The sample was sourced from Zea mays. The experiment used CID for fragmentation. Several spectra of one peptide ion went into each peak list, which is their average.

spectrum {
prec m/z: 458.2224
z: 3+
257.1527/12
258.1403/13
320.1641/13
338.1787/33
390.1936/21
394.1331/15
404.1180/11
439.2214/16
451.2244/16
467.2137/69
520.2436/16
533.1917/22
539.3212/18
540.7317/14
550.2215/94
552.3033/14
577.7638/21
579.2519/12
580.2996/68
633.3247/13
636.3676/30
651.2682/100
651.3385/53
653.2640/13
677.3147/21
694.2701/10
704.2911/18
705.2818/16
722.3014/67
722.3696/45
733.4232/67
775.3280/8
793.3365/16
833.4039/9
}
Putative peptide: SIHELAATC(+57.02)DQK
Chance of being right: 99%
Modifications: carbamidomethylation on C9
Matched intensity: 78%
Backbone bonds with an ion: 7 of 11
Stretches of unproven order: S1-H3, D10-K12
Identified fragments:
m/z 257.1527: y2-H2O
m/z 258.1403: y2-NH3
m/z 320.1641: b3-H2O
m/z 338.1787: b3
m/z 390.1936: y3
m/z 404.1180: internal-C(+57.02)DQ
m/z 439.2214: a4
m/z 451.2244: internal-HELA
m/z 467.2137: b4
m/z 533.1917: y4-NH3
m/z 540.7317: b10-H2O²⁺
m/z 550.2215: y4
m/z 552.3033: a5
m/z 577.7638: y10-H2O²⁺
m/z 580.2996: b5
m/z 633.3247: b6-H2O
m/z 651.2682: y5
m/z 651.3385: b6
m/z 704.2911: y6-H2O
m/z 705.2818: y6-NH3
m/z 722.3014: y6
m/z 722.3696: b7
m/z 775.3280: y7-H2O
m/z 793.3365: y7